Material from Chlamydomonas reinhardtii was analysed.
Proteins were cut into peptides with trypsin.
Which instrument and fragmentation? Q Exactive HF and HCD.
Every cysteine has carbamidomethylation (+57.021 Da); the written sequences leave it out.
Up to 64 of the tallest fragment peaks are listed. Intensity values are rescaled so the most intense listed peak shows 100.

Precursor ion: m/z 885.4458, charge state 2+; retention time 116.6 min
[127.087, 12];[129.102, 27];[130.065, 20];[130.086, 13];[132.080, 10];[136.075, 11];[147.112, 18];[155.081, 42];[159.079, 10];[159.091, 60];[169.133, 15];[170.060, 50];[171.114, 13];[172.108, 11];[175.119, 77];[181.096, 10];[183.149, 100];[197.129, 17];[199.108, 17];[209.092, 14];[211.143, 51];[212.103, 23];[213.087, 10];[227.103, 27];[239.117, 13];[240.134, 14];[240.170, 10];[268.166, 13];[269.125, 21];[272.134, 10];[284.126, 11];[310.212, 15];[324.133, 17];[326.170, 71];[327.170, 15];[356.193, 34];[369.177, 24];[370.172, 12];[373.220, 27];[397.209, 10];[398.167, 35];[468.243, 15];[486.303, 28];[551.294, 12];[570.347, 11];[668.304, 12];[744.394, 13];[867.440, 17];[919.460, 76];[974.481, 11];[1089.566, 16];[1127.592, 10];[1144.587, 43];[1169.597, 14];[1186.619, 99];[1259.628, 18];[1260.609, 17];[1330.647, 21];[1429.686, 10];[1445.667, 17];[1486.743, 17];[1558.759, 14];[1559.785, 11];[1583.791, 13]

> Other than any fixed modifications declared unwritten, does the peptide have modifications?
None to report.

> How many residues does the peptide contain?
Peptide length = 17 residues.

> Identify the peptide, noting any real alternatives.
WPGGGEPGLPAAEVYNR, 90%

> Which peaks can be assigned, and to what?
y1 (175.119), y4 (551.294), y8 (919.460), y10 (1089.566), y11 (1186.619), y14 (1429.686), y15 (1486.743), y16 (1583.791), y2-NH3 (272.134), y11-NH3 (1169.597), PGG internal (212.103), PAA internal (240.134), PGL internal (268.166), PGGG internal (269.125), PAAE internal (369.177), EPGL internal (397.209), PGGGE internal (398.167), PAAEV internal (468.243), imm(Y) (136.075), imm(W) (159.091)

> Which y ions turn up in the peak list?
y1, y4, y8, y10, y11, y14, y15 and y16.

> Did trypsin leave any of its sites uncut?
None present.

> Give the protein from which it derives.
Uncharacterized protein (CHLRE_03g212305v5, A0A2K3DZW8), residues 778 to 794.